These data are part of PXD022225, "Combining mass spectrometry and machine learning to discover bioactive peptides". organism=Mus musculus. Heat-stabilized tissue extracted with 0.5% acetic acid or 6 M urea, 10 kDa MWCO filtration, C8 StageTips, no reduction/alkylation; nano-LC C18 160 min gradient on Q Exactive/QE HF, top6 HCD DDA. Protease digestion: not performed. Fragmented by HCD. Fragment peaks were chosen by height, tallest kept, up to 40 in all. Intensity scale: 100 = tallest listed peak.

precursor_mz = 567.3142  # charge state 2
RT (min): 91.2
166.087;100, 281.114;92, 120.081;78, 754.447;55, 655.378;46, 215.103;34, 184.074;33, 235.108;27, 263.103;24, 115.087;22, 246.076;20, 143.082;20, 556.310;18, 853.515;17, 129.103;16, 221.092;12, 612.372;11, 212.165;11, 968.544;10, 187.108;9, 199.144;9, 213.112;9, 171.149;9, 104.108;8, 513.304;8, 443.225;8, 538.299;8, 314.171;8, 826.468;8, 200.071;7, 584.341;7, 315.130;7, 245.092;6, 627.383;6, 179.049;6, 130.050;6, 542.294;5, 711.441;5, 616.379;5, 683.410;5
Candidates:
- AAGDKLVVVDF: 0.99
Elemental formula: C52H84N12O16 | Precursor error: +0.9 ppm | Share of listed intensity explained: 74% | From protein: Thioredoxin (Txn, P10639) | Protein positions: 17-27 | Observed mass: 1132.614 Da
Peak assignments:
166.087;100 y1, 281.114;92 y2, 120.081;78 immonium F, 754.447;55 b8, 655.378;46 b7, 215.103;34 internal VD, 184.074;33 n/a, 235.108;27 n/a, 263.103;24 y2-18, 115.087;22 a2, 246.076;20 n/a, 143.082;20 b2, 556.310;18 b6, 853.515;17 b9, 129.103;16 n/a, 221.092;12 n/a, 612.372;11 n/a, 212.165;11 n/a, 968.544;10 b10, 187.108;9 internal VD-28, 199.144;9 internal VV, 213.112;9 b5-18^2, 171.149;9 internal VV-28, 104.108;8 n/a, 513.304;8 n/a, 443.225;8 b5, 538.299;8 b6-18, 314.171;8 internal VVD, 826.468;8 n/a, 200.071;7 n/a, 584.341;7 n/a, 315.130;7 b4, 245.092;6 n/a, 627.383;6 a7, 179.049;6 n/a, 130.050;6 n/a, 542.294;5 n/a, 711.441;5 n/a, 616.379;5 n/a, 683.410;5 n/a